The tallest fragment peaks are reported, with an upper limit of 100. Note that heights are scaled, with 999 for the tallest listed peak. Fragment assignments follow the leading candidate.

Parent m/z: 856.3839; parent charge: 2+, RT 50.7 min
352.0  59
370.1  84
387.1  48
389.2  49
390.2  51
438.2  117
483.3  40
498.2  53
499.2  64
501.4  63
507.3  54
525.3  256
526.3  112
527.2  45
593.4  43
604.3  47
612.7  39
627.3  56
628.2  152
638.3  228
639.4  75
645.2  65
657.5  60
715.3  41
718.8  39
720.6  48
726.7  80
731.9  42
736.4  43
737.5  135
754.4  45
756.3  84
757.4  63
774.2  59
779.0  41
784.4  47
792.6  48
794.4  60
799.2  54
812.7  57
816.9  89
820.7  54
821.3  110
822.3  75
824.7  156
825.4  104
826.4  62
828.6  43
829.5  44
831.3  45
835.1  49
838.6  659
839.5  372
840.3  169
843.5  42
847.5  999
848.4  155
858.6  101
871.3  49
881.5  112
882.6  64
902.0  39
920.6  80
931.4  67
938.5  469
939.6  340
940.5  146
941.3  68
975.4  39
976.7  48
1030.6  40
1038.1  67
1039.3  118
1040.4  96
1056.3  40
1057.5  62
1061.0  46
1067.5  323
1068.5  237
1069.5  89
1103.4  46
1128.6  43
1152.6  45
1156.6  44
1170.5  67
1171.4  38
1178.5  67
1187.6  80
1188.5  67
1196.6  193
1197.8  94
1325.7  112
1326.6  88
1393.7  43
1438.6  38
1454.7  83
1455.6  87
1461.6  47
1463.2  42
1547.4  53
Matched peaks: 370.1 = b3-NH3, 387.1 = b3, 438.2 = y4, 498.2 = b4-H2O, 499.2 = b4-NH3, 507.3 = y5-H2O, 525.3 = y5, 526.3 = y5 M+1, 627.3 = b5-H2O, 628.2 = b5-NH3, 638.3 = y6, 639.4 = y6 M+1, 645.2 = b5, 737.5 = y7, 756.3 = b6-H2O, 831.3 = b7, 847.5 = prec-H2O^2+, 871.3 = b8-NH3, 881.5 = y9, 882.6 = y9 M+1, 938.5 = y10, 939.6 = y10 M+1, 975.4 = b9, 1057.5 = b10-NH3, 1067.5 = y11, 1068.5 = y11 M+1, 1170.5 = b11-NH3, 1171.4 = b11-NH3 M+1, 1178.5 = y12-H2O, 1187.6 = b11, 1188.5 = b11 M+1, 1196.6 = y12, 1197.8 = y12 M+1, 1325.7 = y13, 1326.6 = y13 M+1, 1454.7 = y14, 1455.6 = y14 M+1, 1461.6 = b14-NH3
Suggested sequence: QEEEEEGGSVLSGFSK - 0.99
Calculated mass: 1710.7584 Da | Error: -3.0 ppm | Cleavages seen: 10 of 15 | Cleavage: one end was not made by the enzyme

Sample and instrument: For digestion, trypsin was used. These are CID spectra acquired on LTQ Orbitrap Velos. The fragment scans are low resolution (about ±0.5 m/z).